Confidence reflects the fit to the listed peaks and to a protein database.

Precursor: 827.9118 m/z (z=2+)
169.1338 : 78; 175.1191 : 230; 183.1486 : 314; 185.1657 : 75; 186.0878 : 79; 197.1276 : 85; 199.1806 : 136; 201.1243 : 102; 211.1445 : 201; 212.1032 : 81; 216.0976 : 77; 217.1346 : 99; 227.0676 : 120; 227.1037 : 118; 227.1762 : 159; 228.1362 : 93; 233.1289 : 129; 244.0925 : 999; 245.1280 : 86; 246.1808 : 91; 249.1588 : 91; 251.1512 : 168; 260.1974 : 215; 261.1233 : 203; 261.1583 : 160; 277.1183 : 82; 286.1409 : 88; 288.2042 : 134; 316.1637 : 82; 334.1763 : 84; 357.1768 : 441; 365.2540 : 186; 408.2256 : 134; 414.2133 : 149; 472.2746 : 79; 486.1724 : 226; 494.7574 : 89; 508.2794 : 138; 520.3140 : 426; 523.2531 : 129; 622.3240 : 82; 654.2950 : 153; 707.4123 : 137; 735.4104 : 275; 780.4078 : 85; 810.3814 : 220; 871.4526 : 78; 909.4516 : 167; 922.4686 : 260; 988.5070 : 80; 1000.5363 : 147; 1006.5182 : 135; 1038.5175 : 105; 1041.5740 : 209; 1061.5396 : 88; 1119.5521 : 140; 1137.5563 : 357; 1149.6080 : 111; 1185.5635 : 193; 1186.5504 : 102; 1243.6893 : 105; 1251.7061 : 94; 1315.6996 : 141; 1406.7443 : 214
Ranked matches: {"DQLLFEVGVMDFNK": "99%"}
Modifications: none
Monoisotopic mass: 1653.8072 Da
Error: +1.1 ppm
Fragment annotation: 216.0976 is a2, 227.0676 is b2-NH3, 244.0925 is b2, 261.1583 is y2, 286.1409 is internal EVG, 357.1768 is b3, 408.2256 is y3, 523.2531 is y4, 654.2950 is y5, 810.3814 is y7, 909.4516 is y8, 1185.5635 is y10

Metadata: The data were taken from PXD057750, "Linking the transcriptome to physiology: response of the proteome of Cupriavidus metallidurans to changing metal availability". The sample analysed here came from Cupriavidus metallidurans CH34. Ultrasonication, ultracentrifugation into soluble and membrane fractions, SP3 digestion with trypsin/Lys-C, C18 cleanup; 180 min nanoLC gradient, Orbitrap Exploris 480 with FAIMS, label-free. The sample: medium: Tris-buffered mineral salt medium with sodium gluconate. Enzyme: trypsin. Which instrument and fragmentation? Orbitrap Exploris 480 and HCD.